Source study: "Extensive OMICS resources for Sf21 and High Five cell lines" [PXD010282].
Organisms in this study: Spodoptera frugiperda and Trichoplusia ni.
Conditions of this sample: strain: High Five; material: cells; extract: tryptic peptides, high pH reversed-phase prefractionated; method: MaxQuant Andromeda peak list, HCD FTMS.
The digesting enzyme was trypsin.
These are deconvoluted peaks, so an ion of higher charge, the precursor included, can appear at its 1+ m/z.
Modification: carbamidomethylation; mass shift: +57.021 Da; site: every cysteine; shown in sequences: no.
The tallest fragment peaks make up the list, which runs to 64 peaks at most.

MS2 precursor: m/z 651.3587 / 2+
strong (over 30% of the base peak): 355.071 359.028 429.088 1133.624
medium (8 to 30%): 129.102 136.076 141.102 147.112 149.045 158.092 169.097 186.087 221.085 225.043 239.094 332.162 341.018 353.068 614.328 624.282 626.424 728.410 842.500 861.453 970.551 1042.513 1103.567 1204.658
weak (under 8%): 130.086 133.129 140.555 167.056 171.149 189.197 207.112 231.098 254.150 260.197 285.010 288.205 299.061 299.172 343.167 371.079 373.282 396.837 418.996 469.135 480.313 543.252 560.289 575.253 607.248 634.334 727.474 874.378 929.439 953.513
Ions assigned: 147.112 -> y1, 260.197 -> y2, 373.282 -> y3, 626.424 -> y6, 727.474 -> y7, 842.500 -> y8, 970.551 -> y9, 1133.624 -> y10, 1204.658 -> y11, 169.097 -> b2, 332.162 -> b3, 575.253 -> b5, 929.439 -> b9, 1042.513 -> b10, 129.102 -> y1-H2O, 130.086 -> y1-NH3, 141.102 -> a2, 254.150 -> int(PGV), 136.076 -> Y immonium
Ranking:
* PAYQDTPGVLLK (prob. 0.99)
PTMs: none
Calculated monoisotopic mass: 1300.7027 Da
Precursor error: +0.1 ppm
Explained intensity: 30%
Bonds covered: 9 of 11
From protein: Endoribonuclease Dicer (LOC113498214, A0A7E5W011)
Measured neutral mass: 1300.703 Da
Residues the ladder does not order: P7-V9